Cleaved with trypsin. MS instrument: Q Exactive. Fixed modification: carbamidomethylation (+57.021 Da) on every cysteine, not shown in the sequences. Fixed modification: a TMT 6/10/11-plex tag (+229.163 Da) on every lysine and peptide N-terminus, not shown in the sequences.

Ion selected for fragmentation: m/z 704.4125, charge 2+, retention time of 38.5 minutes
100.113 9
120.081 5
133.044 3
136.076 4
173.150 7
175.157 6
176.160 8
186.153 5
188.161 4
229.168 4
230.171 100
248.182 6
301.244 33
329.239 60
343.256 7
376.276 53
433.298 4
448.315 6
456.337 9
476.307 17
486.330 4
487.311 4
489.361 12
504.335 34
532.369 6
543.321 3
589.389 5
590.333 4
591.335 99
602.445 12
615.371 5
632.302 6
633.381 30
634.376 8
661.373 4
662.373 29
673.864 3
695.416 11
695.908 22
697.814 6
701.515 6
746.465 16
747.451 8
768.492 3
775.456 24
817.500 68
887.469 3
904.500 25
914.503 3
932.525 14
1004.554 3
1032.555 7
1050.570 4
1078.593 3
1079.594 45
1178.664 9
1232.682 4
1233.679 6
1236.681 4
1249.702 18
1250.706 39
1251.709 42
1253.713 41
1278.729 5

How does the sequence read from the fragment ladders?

Precursor at m/z 704.4125 and 2+, hence neutral mass 1406.810 Da.

Starting from water plus a proton (19.018), the y series reads from the C-terminus:
y1 376.276: +357.258 = K(+229.16)
y2 504.335: +128.059 = Q
y3 633.381: +129.046 = E
y4 746.465: +113.084 = L/I
y5 817.500: +71.035 = A
y6 932.525: +115.025 = D
y7 1079.594: +147.069 = F
From the final y ion to the full peptide (MH+): 328.22 = V with the terminal +229.16

b series from the N-terminal end, starting value H+ (1.007):
b1 329.239: +328.232 = V with the terminal +229.16
b2 476.307: +147.068 = F
b3 591.335: +115.028 = D
b4 662.373: +71.038 = A
b5 775.456: +113.083 = L/I
b6 904.500: +129.044 = E
b7 1032.555: +128.055 = Q
From the final b ion to the full peptide (MH+, water subtracted): 357.25 = K(+229.16)

Result: VFDAIEQK, 1406.818 Da (calculated). Telling L from I takes more than these masses.

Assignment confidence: 99%
What each peak is: 376.276 -> y1, 504.335 -> y2, 633.381 -> y3, 746.465 -> y4, 817.500 -> y5, 932.525 -> y6, 1079.594 -> y7, 329.239 -> b1, 476.307 -> b2, 591.335 -> b3, 662.373 -> b4, 775.456 -> b5, 904.500 -> b6, 1032.555 -> b7, 487.311 -> y2-17, 615.371 -> y3-18, 301.244 -> a1, 448.315 -> a2, 634.376 -> a4, 695.416 -> p-18(2+), 695.908 -> p-17(2+), 120.081 -> immonium F, 230.171 -> intact tag